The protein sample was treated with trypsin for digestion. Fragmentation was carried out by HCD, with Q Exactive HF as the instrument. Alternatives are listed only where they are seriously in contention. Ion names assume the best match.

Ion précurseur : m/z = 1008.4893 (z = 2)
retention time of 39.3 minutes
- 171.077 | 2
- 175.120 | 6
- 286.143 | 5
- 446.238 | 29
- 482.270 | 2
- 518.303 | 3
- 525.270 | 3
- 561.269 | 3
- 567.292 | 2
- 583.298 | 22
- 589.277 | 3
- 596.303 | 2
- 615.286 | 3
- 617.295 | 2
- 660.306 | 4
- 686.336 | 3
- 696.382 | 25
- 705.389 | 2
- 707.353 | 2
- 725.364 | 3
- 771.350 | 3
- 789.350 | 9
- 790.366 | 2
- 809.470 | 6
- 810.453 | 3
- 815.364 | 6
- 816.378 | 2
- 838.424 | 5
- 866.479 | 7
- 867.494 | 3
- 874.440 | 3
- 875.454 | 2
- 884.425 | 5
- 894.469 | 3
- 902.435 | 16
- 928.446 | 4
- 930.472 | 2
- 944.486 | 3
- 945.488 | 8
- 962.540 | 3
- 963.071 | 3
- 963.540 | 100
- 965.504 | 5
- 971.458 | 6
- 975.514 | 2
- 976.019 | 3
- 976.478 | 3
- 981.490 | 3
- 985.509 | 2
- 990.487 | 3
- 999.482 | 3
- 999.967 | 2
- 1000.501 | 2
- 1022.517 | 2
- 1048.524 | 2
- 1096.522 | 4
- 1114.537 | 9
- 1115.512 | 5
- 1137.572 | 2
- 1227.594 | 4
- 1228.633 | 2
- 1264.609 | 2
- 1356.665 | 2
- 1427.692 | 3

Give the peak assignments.
y1 +R (175.120) | y4 +PSS (446.238) | y5 +H (583.298) | y6 +L (696.382) | y7 +L (809.470) | y8 +G (866.479) | y9 +P (963.540) | y9 2+ (482.270) | y10 +C[Trioxidation] (1114.537) | y12 +EL (1356.665) | y13 +A (1427.692) | y15 2+ +GM[Oxidation] (816.378) | b3 +LGD (286.143) | b7 (660.306) | b8 +E (789.350) | b9 +L (902.435) | y10-H2O (1096.522) | b6-CH4SO (525.270) | b7-CH4SO (596.303) | b9-H2O (884.425) | a9 (874.440) | precursor-H2O 2+ (999.482) | precursor-NH3 2+ (999.967)

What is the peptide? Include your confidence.
LGDVGM[Oxidation]AELC[Trioxidation]PGLLHPSSR 0.90

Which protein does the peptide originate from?
Ribonuclease inhibitor (RNH1, P13489), residues 239 to 257.

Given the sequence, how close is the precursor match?
Calc. m/z 1008.4799, error +9.3 ppm.

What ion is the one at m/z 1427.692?
The peak at m/z 1427.692 is the ion y13, which here means the last 13 residues (AELCPGLLHPSSR), charge 1+.

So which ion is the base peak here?
Peak at m/z 963.540, assigned y9: the last 9 residues (PGLLHPSSR), charge 1+.